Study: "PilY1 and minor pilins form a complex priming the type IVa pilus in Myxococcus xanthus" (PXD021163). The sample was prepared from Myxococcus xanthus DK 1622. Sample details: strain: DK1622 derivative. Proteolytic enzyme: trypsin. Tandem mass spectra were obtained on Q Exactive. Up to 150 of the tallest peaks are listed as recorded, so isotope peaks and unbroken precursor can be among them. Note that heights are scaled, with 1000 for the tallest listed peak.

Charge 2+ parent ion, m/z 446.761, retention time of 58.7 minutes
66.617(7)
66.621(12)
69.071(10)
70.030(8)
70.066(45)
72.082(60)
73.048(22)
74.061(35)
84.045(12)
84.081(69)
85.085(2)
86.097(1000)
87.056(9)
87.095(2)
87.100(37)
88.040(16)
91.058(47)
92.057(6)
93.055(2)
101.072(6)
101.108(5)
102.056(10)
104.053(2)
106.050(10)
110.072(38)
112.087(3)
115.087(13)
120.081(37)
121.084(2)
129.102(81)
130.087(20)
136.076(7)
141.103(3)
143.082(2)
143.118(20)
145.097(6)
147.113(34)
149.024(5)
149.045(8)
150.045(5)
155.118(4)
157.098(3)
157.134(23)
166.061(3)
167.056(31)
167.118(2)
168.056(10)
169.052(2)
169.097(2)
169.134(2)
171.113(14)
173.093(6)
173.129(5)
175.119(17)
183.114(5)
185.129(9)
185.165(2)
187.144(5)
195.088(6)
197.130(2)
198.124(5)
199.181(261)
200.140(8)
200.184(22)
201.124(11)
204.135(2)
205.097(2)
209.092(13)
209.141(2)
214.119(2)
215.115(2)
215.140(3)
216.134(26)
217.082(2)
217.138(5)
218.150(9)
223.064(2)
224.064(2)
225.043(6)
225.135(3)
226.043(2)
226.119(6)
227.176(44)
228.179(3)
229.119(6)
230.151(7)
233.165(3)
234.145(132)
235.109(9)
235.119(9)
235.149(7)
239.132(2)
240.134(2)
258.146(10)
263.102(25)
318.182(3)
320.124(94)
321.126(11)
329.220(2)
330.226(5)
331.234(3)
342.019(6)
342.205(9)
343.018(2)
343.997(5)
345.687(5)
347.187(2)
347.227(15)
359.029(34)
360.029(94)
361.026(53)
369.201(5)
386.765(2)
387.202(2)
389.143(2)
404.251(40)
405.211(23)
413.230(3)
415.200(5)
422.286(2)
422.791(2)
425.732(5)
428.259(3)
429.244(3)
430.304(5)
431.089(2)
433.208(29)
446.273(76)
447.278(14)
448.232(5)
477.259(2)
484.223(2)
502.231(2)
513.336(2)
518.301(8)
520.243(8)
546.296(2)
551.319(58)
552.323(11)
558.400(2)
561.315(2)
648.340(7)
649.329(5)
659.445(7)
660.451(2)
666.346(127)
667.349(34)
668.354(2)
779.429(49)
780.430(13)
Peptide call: LLDFGISK
Confidence in the match: 99%
Other contenders: -
Chemical formula: C42H69N9O12 | Calculated monoisotopic mass: 891.5066 Da | Bond coverage: 7 of 7 | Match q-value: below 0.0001 | Order not shown by the fragments: none
Fragment ions: 84.08 [imm. K-NH3], 85.09 [imm. K-NH3 isotope], 86.10 [imm. L/I], 87.10 [imm. L/I isotope], 88.04 [imm. D], 101.11 [imm. K], 120.08 [imm. F], 121.08 [imm. F isotope], 129.10 [y1-H2O], 130.09 [y1-NH3], 143.12 [int GI-CO], 147.11 [y1], 171.11 [int GI], 173.13 [int IS-CO], 183.11 [int IS-H2O], 199.18 [a2], 200.18 [a2 isotope], 201.12 [int IS], 205.10 [int FG], 216.13 [y2-H2O], 217.14 [y2-H2O isotope], 227.18 [b2], 228.18 [b2 isotope], 229.12 [int LD], 234.15 [y2], 235.11 [int DF-CO], 235.15 [y2 isotope], 240.13 [int GIS-H2O], 258.15 [int GIS], 263.10 [int DF], 318.18 [int FGI], 320.12 [int DFG], 321.13 [int DFG isotope], 329.22 [y3-H2O], 342.21 [b3], 347.23 [y3], 404.25 [y4], 405.21 [int FGIS], 433.21 [int LDFG], 518.30 [a5], 546.30 [b5], 551.32 [y5], 552.32 [y5 isotope], 648.34 [y6-H2O], 666.35 [y6], 667.35 [y6 isotope], 668.35 [y6 2nd isotope], 779.43 [y7], 780.43 [y7 isotope]